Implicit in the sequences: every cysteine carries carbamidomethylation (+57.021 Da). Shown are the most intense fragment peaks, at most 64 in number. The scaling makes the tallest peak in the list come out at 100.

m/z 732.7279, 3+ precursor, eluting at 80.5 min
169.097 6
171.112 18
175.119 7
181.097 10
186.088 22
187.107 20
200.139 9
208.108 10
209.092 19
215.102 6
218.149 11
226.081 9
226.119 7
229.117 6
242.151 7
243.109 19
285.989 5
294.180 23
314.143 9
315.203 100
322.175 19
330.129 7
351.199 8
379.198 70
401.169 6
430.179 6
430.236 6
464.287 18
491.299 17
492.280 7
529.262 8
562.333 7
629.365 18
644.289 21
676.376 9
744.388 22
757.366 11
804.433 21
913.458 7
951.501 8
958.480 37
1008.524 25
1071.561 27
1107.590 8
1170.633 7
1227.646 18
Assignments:
y2+ 218.149
y3+ 315.203
y4+ 430.236
y6+ 629.365
y7+ 744.388
y9+ 958.480
y10+ 1071.561
y11+ 1170.633
y12+ 1227.646
b2+ 226.119
y2-H2O+ 200.139
b2-H2O+ 208.108
b2-NH3+ 209.092
b3-NH3+ 322.175
b4-NH3+ 379.198
b5-H2O+ 491.299
b5-NH3+ 492.280
b6-H2O+ 562.333
b7-H2O+ 676.376
b8-H2O+ 804.433
b9-H2O+ 951.501
b10-H2O+ 1008.524
b11-H2O+ 1107.590
internal-PA 169.097
internal-IG 171.112
internal-AN 186.088
internal-DV-CO 187.107
internal-DV 215.102
internal-ID 229.117
internal-GLA 242.151
internal-NQ 243.109
internal-ANQ 314.143
internal-DVD 330.129
internal-DVDA 401.169
Best candidate: QPIGLANQFGVIDVDAKDPAK
ID confidence: 0.99
Other contenders: nothing close
Modified residues: none; Molecular formula: C98H158N26O31; Calculated mass: 2195.1586 Da; Precursor error: +1.5 ppm; Intensity explained: 82%; Observed mass: 2195.162 Da; Order not shown by the fragments: Q1-P2, I3-F9, D13-V14, A16-K17, A20-K21

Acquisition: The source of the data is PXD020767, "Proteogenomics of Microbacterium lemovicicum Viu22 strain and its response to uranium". Species of origin: Microbacterium sp. LEw-1055. Proteins separated by SDS-PAGE, bands sliced and digested with trypsin; peptides analysed by nanoLC-MS/MS on a Q Exactive HF with a 180-min gradient. Digestion enzyme: trypsin. Instrument used: Q Exactive HF.